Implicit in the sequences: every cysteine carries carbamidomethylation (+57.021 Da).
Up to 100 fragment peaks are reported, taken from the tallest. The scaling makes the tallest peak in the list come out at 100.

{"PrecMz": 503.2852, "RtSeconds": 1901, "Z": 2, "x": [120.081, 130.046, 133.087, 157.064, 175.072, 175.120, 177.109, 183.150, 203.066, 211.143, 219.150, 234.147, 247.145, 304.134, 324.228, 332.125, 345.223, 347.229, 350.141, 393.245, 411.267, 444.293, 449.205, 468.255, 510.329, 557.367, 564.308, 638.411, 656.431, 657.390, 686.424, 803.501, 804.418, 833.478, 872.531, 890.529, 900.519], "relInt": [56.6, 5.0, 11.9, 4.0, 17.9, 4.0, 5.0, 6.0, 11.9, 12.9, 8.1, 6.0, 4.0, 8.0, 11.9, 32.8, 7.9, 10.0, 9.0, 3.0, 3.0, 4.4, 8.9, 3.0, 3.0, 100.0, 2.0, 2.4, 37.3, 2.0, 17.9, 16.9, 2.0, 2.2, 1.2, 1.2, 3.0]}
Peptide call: DSFVPLLSK
Match probability: 99%
Modifications: none
Error: +1.6 ppm
Share of listed intensity explained: 80%
Bond coverage: 6 of 8
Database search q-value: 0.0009
Protein match: Acetylornithine deacetylase (LOC101505292, A0A1S2YY53)
Protein positions: 17-25
Organism: Cicer arietinum
Stretches of unproven order: P5-L6, S8-K9
What each peak is:
| m/z | ion |
|---|---|
| 120.081 | imm. F |
| 175.072 | a2 |
| 183.150 | internal PL-CO |
| 203.066 | b2 |
| 211.143 | internal PL |
| 219.150 | internal FV-CO |
| 234.147 | y2 |
| 247.145 | internal FV |
| 324.228 | internal PLL |
| 332.125 | b3-H2O |
| 347.229 | y3 |
| 350.141 | b3 |
| 393.245 | y7-H2O++ |
| 449.205 | b4 |
| 557.367 | y5 |
| 638.411 | y6-H2O |
| 656.431 | y6 |
| 803.501 | y7 |
| 872.531 | y8-H2O |
| 890.529 | y8 |

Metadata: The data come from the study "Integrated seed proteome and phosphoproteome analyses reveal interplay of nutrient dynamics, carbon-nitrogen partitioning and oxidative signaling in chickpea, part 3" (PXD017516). Sampled organism(s): Cicer arietinum. The sample: material: seed; extract: TiO2 phosphopeptide enrichment. The enzyme used for digestion was trypsin. Run on TripleTOF 6600.